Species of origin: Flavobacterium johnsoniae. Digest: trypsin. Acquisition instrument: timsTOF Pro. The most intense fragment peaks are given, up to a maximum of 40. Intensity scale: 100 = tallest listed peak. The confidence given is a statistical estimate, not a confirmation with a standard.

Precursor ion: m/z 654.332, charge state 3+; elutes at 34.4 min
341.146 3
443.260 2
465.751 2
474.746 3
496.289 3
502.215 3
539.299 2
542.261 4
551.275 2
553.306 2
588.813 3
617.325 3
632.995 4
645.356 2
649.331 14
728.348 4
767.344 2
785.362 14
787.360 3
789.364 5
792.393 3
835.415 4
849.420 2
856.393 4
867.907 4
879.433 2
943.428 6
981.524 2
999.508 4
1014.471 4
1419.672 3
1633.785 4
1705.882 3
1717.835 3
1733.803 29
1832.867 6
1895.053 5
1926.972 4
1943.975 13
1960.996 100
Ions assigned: 465.75 -> b8-NH3++; 542.26 -> y4; 553.31 -> b10++; 588.81 -> b11++; 617.33 -> b12++; 633.00 -> parent-CH4SO+++; 728.35 -> y5; 767.34 -> y13++; 785.36 -> y6; 856.39 -> y7; 879.43 -> y8-CH4SO; 943.43 -> y8; 1014.47 -> y9; 1733.80 -> y15; 1832.87 -> y16
Likeliest peptide: KVTVDKFEASAGWFM[Oxidation]TK
Est. probability: 0.99
Theoretical neutral mass: 1959.9764 Da
Share of listed intensity explained: 31%
Bond coverage: 9 of 16
Protein's organism: Flavobacterium johnsoniae
Measured neutral mass: 1959.974 Da
Residues the ladder does not order: T3-V4, D5-E8, F14-K17